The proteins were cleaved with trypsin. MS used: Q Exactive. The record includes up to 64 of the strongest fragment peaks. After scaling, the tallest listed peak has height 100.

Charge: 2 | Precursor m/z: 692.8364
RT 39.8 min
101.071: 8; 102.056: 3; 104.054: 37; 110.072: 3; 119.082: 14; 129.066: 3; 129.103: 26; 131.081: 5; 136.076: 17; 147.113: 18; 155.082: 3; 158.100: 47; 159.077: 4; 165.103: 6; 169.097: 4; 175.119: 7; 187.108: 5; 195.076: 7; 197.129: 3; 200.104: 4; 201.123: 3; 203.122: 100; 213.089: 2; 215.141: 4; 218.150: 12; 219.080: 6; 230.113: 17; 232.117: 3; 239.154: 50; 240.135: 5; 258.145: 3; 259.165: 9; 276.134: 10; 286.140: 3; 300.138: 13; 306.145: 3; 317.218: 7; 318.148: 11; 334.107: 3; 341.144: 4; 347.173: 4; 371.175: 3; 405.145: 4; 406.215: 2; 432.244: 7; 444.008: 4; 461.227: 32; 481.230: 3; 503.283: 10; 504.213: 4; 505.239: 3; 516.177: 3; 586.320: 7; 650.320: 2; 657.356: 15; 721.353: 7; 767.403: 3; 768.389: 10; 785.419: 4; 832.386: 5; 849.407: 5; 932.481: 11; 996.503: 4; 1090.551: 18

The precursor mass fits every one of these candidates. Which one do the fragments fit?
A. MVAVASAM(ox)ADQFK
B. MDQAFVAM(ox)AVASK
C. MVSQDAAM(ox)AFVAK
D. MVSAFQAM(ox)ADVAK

Candidate D. Totals of matched b and y ions: 1 for A, 1 for B, 4 for C and 9 for D.

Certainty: 0.99
Assigned peaks: 203.122 -> a2, 104.054 -> M immonium, 129.103 -> y1-H2O, 147.113 -> y1, 1090.551 -> y11-CH4SO, 657.356 -> y7-CH4SO, 300.138 -> b3-H2O, 218.150 -> y2, 932.481 -> y9-CH4SO, 318.148 -> b3, 503.283 -> y5, 101.071 -> Q immonium, 586.320 -> y6-CH4SO, 317.218 -> y3, 721.353 -> y7, 432.244 -> y4, 832.386 -> y8-NH3, 240.135 -> VSA-H2O internal, 849.407 -> y8, 347.173 -> AFQ internal, 405.145 -> AM(ox)AD internal, 785.419 -> y8-CH4SO, 201.123 -> y2-NH3, 258.145 -> VSA internal, 371.175 -> b4-H2O, 306.145 -> SAF internal, 334.107 -> M(ox)AD internal, 286.140 -> ADV internal, 650.320 -> y6